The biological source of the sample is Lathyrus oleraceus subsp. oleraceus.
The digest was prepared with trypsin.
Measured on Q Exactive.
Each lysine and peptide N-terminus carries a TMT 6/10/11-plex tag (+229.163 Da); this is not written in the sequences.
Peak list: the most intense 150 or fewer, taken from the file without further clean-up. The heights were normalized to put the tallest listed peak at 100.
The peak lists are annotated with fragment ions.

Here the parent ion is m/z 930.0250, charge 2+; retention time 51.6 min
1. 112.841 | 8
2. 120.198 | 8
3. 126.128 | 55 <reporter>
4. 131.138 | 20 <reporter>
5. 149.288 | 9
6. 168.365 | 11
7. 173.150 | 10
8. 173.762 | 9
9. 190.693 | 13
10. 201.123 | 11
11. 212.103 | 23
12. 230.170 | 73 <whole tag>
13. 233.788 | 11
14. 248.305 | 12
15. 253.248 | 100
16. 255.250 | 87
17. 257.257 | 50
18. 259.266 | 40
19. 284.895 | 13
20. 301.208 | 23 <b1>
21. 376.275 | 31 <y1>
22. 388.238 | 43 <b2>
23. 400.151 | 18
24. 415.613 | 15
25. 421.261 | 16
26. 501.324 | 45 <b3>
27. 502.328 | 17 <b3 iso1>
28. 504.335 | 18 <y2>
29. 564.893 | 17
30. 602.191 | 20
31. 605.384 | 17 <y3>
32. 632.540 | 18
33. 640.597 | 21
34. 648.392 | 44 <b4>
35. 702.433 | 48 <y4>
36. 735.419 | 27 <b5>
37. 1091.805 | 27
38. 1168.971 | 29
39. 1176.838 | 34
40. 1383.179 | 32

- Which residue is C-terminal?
  Lysine, i.e. K.

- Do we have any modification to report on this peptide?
  No.

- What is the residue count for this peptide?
  13 residues.

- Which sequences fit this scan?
  ASIFSPNPNPTQK, very high